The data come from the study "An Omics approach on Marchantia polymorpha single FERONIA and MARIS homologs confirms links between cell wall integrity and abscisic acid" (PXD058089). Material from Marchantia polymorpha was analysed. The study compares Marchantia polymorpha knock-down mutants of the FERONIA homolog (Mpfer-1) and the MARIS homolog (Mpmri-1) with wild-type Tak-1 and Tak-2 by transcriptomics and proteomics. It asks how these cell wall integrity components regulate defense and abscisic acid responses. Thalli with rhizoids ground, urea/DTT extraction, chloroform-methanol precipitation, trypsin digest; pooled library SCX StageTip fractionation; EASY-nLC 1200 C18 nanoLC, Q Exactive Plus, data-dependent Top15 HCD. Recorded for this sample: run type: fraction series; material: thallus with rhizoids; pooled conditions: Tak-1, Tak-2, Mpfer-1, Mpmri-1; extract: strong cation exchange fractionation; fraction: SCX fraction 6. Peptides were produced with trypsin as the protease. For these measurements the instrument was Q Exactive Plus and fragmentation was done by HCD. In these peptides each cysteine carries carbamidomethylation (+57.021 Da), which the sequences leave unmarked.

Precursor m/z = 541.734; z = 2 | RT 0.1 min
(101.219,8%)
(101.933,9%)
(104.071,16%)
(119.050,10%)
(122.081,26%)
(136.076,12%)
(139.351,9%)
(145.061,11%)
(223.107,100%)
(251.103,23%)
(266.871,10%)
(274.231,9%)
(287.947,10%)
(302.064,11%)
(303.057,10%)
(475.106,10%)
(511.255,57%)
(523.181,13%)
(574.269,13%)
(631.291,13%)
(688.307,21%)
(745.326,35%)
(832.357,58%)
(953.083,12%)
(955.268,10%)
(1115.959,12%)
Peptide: SYSGGGGGGGGGGR
Confidence in the match: probable, 90%
Elemental formula: C41H63N17O18
Matched intensity: 54%
Residues the ladder does not order: S1-Y2, G7-R14
Identified fragments:
  136.076 imm. Y
  145.061 SG internal
  223.107 a2
  251.103 b2
  574.269 y8
  631.291 y9
  688.307 y10
  745.326 y11
  832.357 y12